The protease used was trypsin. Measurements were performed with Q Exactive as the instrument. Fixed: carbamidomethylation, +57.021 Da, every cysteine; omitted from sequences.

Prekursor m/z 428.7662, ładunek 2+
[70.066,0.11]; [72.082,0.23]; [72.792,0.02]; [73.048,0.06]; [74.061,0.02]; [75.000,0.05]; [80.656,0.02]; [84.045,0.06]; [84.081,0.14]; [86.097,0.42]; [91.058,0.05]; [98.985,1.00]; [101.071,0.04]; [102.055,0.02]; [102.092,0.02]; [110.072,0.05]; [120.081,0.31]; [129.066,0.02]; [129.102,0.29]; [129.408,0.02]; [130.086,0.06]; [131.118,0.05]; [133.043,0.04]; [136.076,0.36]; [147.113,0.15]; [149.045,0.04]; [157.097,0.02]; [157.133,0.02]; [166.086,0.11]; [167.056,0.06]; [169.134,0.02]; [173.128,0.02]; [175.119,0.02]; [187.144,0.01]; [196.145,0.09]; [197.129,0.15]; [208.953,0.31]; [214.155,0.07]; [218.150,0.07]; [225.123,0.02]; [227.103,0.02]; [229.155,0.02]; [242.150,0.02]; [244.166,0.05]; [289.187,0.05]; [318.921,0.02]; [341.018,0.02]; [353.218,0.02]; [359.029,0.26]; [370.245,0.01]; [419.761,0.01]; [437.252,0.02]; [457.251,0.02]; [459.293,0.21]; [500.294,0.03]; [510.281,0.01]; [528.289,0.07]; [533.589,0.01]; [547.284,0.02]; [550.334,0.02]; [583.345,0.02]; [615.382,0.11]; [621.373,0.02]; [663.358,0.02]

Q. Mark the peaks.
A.
147.113  y(1) +K
218.150  y(2) +A
289.187  y(3) +A
459.293  y(5) +GL
615.382  y(7) +GV
242.150  b(2) +QL
129.102  y(1)-H2O
130.086  y(1)-NH3
225.123  b(2)-NH3
437.252  b(5)-H2O
550.334  b(6)-H2O
621.373  b(7)-H2O
101.071  a(1)
214.155  a(2)
419.761  precursor-H2O^2
72.082  V immonium
84.045  Q-NH3 immonium
84.081  K-NH3 immonium
86.097  L/I immonium

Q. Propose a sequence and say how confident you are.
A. QLGVGLAAK [secure, 99%]